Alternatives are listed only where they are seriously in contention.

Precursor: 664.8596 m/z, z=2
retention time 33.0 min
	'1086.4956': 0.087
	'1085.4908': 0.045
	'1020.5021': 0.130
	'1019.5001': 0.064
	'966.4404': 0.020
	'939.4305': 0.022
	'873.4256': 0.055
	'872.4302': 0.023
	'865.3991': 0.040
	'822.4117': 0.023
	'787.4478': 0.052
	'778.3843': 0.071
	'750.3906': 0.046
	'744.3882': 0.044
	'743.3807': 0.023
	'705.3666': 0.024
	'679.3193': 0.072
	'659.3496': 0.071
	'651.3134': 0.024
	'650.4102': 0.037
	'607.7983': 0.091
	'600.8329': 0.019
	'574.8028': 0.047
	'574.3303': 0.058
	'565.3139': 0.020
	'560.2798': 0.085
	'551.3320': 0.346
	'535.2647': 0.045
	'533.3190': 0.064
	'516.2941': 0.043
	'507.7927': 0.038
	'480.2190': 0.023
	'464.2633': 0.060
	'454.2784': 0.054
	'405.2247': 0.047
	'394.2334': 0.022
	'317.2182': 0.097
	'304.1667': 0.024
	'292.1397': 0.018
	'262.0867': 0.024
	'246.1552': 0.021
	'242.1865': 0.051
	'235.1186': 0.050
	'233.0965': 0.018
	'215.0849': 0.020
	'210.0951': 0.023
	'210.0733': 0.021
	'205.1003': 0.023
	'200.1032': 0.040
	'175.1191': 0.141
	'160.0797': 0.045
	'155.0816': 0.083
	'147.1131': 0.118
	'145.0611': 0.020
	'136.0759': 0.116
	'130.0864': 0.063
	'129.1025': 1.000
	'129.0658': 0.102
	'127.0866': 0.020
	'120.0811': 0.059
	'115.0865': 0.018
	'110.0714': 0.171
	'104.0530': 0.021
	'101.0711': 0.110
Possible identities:
1. GAADGGLHVPHGIK | confident
PTMs: none
Elemental formula: C58H93N19O17
Monoisotopic mass: 1327.6997 Da
Bonds covered: 10 of 13
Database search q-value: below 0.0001
Protein match: Ribosomal protein L5, putative (BN1205_011140, B9PV52)
Location: 164-177
Measured neutral mass: 1327.705 Da
Residues whose order the peaks leave open: G1-A2, G5-L7
Ions assigned: y1 = 147.1131 | y3 = 317.2182 | y4 = 454.2784 | y5 = 551.3320 | y6 = 650.4102 | y7 = 787.4478 | y7^2 = 394.2334 | y10^2 = 507.7927 | y11^2 = 565.3139 | y12^2 = 600.8329 | b2 = 129.0658 | b3 = 200.1032 | b8 = 679.3193 | b9 = 778.3843 | b12^2 = 535.2647 | y1-18 = 129.1025 | y1-17 = 130.0864 | y2-18 = 242.1865 | a2 = 101.0711 | a9 = 750.3906 | int(PHG) = 292.1397 | int(PHGI) = 405.2247 | Imm-H = 110.0714

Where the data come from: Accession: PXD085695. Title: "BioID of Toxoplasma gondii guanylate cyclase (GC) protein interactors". The sample was obtained from Toxoplasma gondii RH. Conditions of this sample: strain: RH; material: tachyzoites (purified from human foreskin fibroblasts); treatment: biotin 160 µM; time: 18 h; medium: D10 medium on human foreskin fibroblasts; extract: streptavidin pull-down of biotinylated proteins, on-bead trypsin digest. The proteins had been digested by trypsin. Acquisition was done on Q Exactive.